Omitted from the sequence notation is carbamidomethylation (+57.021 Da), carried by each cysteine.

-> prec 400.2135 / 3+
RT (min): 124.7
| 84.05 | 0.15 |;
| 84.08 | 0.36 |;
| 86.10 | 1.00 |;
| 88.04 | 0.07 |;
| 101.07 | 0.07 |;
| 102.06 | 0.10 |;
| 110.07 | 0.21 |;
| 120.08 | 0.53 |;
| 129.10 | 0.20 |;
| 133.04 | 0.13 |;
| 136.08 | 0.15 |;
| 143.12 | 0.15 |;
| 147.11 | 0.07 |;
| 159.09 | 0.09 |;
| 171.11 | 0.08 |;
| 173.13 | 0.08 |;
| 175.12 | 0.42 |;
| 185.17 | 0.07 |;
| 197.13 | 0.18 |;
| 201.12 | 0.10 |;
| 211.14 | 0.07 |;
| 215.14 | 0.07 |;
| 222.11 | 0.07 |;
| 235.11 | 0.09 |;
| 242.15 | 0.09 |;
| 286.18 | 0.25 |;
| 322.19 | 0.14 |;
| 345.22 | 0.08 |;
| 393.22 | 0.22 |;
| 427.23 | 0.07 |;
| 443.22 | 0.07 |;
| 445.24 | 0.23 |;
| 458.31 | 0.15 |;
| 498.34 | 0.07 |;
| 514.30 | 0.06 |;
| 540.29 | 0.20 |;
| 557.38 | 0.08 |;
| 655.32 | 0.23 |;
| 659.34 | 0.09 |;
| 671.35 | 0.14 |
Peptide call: KGSTAVDFAFR (firm)
Modified residues: none
Molecular formula: C54H83N15O16
Theoretical neutral mass: 1197.6142 Da
Error: +3.7 ppm
Explained intensity: 38%
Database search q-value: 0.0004
What each peak is: 120.08 is imm. F; 175.12 is y1; 84.08 is imm. K-17; 655.32 is y5; 445.24 is b5; 393.22 is y3; 540.29 is y4; 322.19 is y2; 659.34 is b7; 427.23 is b5-18; 88.04 is imm. D

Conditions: The proteins underwent trypsin digestion. Instrument: Q Exactive (fragmentation by HCD).